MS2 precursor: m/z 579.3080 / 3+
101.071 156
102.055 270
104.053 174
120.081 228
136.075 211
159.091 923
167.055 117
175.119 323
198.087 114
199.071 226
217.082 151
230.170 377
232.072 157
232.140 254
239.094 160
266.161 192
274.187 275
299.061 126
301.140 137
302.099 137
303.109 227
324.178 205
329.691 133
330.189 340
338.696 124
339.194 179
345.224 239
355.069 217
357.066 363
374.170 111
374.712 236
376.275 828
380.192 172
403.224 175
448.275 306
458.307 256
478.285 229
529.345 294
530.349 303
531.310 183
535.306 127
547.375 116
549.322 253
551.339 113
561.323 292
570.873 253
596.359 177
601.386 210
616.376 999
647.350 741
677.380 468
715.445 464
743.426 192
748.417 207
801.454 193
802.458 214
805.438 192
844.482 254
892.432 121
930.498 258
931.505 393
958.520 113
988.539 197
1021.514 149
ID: [TMT6plex]-TFTPPANMPFEVR
Assignment confidence: firm, 99%
Could also be: none
Formula: C77[13C]4H123N18[15N]O21S
Theoretical neutral mass: 1734.8966 Da
Error: +3.2 ppm
Cleavages seen: 6 of 12
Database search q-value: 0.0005
Protein: HTH merR-type domain-containing protein (DQK91_03845, A0A6P1ZL34)
Location: 371-383
Residues the ladder does not order: T1-F2, T3-A6, P9-E11
Explained peaks: imm(E) at 102.055 | imm(M) at 104.053 | imm(F) at 120.081 | y1 at 175.119 | tag ion at 230.170 | y2 at 274.187 | y5(2+) at 324.178 | b2 at 478.285 | a3 at 551.339 | b3-H2O at 561.323 | y5 at 647.350 | b6 at 844.482 | y7 at 892.432 | b7 at 958.520

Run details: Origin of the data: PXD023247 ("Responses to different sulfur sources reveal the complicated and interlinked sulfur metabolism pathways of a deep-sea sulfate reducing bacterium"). Organism of origin: Oceanidesulfovibrio marinus. Conditions of this sample: run type: fraction series; strain: CS1; material: cells. Digestion was done with trypsin. Run on Q Exactive Plus, fragmented with HCD.